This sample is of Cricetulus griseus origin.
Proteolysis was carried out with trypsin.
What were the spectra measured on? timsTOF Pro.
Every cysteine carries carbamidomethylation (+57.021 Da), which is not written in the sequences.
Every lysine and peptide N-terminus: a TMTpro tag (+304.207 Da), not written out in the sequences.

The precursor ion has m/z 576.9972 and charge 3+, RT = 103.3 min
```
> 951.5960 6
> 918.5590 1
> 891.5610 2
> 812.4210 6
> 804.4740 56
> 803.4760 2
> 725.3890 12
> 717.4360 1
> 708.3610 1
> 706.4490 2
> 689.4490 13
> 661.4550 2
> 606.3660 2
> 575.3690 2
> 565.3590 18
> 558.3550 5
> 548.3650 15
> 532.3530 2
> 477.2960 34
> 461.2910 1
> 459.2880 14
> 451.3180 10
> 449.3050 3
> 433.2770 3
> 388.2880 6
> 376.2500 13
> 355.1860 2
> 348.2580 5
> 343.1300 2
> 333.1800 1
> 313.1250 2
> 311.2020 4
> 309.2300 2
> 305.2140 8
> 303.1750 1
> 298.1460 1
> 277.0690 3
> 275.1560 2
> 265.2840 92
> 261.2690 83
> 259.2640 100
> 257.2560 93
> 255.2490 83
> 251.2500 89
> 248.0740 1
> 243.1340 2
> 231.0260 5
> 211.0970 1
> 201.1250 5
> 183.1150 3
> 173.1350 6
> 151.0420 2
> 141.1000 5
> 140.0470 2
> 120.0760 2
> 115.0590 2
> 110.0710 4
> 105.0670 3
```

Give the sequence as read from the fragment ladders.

The precursor appears at m/z 576.9972 with charge 3+; its neutral mass is 1727.970 Da.

y series, read from the C-terminus, starting from water plus a proton (19.018):
y1 451.3180: +432.3002 = K(+304.21)
y2 565.3590: +114.0410 = N
y3 725.3890: +160.0300 = C(+57.02)
y4 812.4210: +87.0320 = S
Interval from the last y ion to the full peptide (MH+): 916.56 = a gap of unknown composition

Beginning at a proton (1.007), read the b ions from the N-terminus:
b1 376.2500: +375.2427 = A with the terminal +304.21
b2 477.2960: +101.0460 = T
b4 689.4490: +212.1530 = a gap that may be L/I + V (this step gives no order)
b5 804.4740: +115.0250 = D

Between the cleavages of b 804.4740 and y 812.4210, by the precursor mass: 113.09 = L/I

These singly charged ions give only part of the sequence: AT{212.1530}DLSCNK. L stands for leucine or isoleucine, which have the same mass.

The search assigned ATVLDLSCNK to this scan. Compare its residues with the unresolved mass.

VL weighs 212.152, for the gap of 212.1530.
Calculated mass 1727.974 Da; observed 1727.970 Da.

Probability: 0.99
Marked peaks:
- cleaved tag, 305.21
- a1, 348.26
- b1, 376.25
- a2, 449.31
- y1, 451.32
- b2-H2O, 459.29
- b2, 477.30
- a3, 548.37
- b3-H2O, 558.36
- y2, 565.36
- a4, 661.46
- b4, 689.45
- y3-NH3, 708.36
- y3, 725.39
- b5, 804.47
- y4, 812.42